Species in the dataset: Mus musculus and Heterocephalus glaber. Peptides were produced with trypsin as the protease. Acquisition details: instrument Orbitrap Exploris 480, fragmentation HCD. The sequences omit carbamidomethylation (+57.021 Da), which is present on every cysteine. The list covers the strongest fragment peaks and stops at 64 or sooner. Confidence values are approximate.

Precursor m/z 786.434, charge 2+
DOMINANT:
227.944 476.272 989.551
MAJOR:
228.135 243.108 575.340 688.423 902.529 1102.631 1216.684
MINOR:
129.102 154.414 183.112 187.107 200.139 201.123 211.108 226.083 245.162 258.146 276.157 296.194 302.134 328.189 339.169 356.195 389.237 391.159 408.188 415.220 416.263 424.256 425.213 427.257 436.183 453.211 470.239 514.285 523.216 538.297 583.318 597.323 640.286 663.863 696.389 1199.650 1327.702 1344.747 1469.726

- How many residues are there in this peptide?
  14 residues in total.

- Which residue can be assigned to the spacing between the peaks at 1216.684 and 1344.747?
  The difference is 128.063, which corresponds to glutamine (Q), residue mass 128.059.

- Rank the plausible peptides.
  #1 LNQNLSDVLVSLEK, almost certain, 99%

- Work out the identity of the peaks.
  y1-H2O 129.10; internal-LS-H2O 183.11; internal-VS 187.11; a2 200.14; internal-LS 201.12; b2-NH3 211.11; b2 228.14; internal-NQ 243.11; y2-H2O 258.15; y2 276.16; internal-SDV 302.13; internal-DVL 328.19; b3-NH3 339.17; b3 356.20; y3 389.24; internal-LSDV 415.22; internal-DVLV 427.26; b4-NH3 453.21; b4 470.24; y4 476.27; y5 575.34; b5 583.32; y12-H2O++ 663.86; y6 688.42; y8 902.53; y9 989.55; y10 1102.63; y11-NH3 1199.65; y11 1216.68; y12-NH3 1327.70; y12 1344.75

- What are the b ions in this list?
  b2, b3, b4 and b5.

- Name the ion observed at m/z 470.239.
  The signal at m/z 470.239 corresponds to b4, namely the first 4 residues (LNQN), charge 1+.